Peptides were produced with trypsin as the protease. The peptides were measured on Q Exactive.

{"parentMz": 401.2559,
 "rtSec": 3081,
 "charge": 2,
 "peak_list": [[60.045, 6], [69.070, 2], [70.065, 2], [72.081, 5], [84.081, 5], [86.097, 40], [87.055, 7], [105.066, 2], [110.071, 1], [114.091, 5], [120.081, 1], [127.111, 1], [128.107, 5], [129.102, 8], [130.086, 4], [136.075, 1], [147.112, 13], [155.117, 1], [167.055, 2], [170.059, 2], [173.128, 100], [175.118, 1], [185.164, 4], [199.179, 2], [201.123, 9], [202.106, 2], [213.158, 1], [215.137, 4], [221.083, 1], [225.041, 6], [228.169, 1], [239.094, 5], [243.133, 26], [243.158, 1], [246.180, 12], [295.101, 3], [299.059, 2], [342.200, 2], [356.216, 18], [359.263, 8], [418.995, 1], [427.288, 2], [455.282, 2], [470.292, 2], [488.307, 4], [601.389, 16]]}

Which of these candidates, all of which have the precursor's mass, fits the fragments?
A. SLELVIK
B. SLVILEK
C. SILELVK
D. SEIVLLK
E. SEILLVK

(C)

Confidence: 99%
Interpreted peaks: 60.045 -> a1 | 72.081 -> V immonium | 84.081 -> K-17 immonium | 86.097 -> L/I immonium | 129.102 -> y1-18 | 130.086 -> y1-17 | 147.112 -> y1 | 173.128 -> a2 | 185.164 -> LV-28 internal | 201.123 -> b2 | 213.158 -> LV internal | 215.137 -> LE-28 internal | 228.169 -> y2-18 | 243.133 -> LE internal | 246.180 -> y2 | 342.200 -> ELV internal | 356.216 -> ILE internal | 359.263 -> y3 | 455.282 -> LELV internal | 470.292 -> y4-18 | 488.307 -> y4 | 601.389 -> y5